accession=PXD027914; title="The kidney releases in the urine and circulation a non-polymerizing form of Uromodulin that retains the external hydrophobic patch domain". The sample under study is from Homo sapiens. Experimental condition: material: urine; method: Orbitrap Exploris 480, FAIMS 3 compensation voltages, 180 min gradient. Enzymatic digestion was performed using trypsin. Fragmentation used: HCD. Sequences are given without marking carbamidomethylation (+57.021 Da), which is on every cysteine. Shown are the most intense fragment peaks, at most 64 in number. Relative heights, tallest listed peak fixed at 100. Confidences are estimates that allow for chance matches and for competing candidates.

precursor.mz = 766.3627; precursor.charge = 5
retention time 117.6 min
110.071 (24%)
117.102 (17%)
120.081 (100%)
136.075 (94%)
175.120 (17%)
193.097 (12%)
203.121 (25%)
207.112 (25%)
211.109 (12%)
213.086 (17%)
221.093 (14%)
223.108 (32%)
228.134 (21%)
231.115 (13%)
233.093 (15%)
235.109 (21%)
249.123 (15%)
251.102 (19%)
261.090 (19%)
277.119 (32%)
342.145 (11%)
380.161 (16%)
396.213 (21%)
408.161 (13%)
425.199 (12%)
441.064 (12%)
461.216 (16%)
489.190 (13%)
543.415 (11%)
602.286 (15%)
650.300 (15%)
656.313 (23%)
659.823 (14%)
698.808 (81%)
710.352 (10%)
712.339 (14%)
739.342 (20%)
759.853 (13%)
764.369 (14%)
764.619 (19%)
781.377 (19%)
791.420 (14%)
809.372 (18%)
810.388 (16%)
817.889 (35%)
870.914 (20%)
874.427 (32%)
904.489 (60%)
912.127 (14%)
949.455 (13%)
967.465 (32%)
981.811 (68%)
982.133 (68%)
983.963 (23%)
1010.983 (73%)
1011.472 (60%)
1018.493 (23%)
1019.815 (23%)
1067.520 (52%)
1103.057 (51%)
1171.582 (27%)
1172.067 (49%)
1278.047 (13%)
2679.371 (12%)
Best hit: YSFEMVQPDFELHAISGEITNTHQFDRESLMR
Certainty: probable
Not ruled out: -
Mods: none
Molecular formula: C168H251N45O54S2
Explained intensity: 60%
Species: Homo sapiens
Measured neutral mass: 3826.777 Da
Stretches of unproven order: Y1-S2, F3-Q7, D9-L12, G17-E18, T20-N21, H23-D26, R27-M31
Peak labels:
110.071 (24%) <immonium H>
117.102 (17%) <unassigned>
120.081 (100%) <immonium F>
136.075 (94%) <immonium Y>
175.120 (17%) <y(1)>
193.097 (12%) <unassigned>
203.121 (25%) <int(MV-CO)>
207.112 (25%) <int(SF-CO)>
211.109 (12%) <unassigned>
213.086 (17%) <int(PD)>
221.093 (14%) <unassigned>
223.108 (32%) <a(2)>
228.134 (21%) <int(VQ)>
231.115 (13%) <int(MV)>
233.093 (15%) <b(2)-H2O>
235.109 (21%) <int(SF)>
249.123 (15%) <int(FE-CO)>
251.102 (19%) <b(2)>
261.090 (19%) <int(EM)>
277.119 (32%) <int(FE)>
342.145 (11%) <unassigned>
380.161 (16%) <b(3)-H2O>
396.213 (21%) <y(6)^2>
408.161 (13%) <int(FEM)>
425.199 (12%) <unassigned>
441.064 (12%) <unassigned>
461.216 (16%) <unassigned>
489.190 (13%) <unassigned>
543.415 (11%) <unassigned>
602.286 (15%) <int(PDFEL)>
650.300 (15%) <unassigned>
656.313 (23%) <unassigned>
659.823 (14%) <y(10)^2>
698.808 (81%) <unassigned>
710.352 (10%) <y(11)^2>
712.339 (14%) <unassigned>
739.342 (20%) <int(PDFELH)>
759.853 (13%) <unassigned>
764.369 (14%) <unassigned>
764.619 (19%) <unassigned>
781.377 (19%) <y(20)^3>
791.420 (14%) <y(6)>
809.372 (18%) <y(13)-NH3^2>
810.388 (16%) <unassigned>
817.889 (35%) <y(13)^2>
870.914 (20%) <unassigned>
874.427 (32%) <y(14)^2>
904.489 (60%) <unassigned>
912.127 (14%) <unassigned>
949.455 (13%) <y(24)^3>
967.465 (32%) <y(16)^2>
981.811 (68%) <y(25)^3>
982.133 (68%) <unassigned>
983.963 (23%) <unassigned>
1010.983 (73%) <y(17)^2>
1011.472 (60%) <unassigned>
1018.493 (23%) <unassigned>
1019.815 (23%) <unassigned>
1067.520 (52%) <y(18)^2>
1103.057 (51%) <y(19)^2>
1171.582 (27%) <y(20)^2>
1172.067 (49%) <unassigned>
1278.047 (13%) <unassigned>
2679.371 (12%) <unassigned>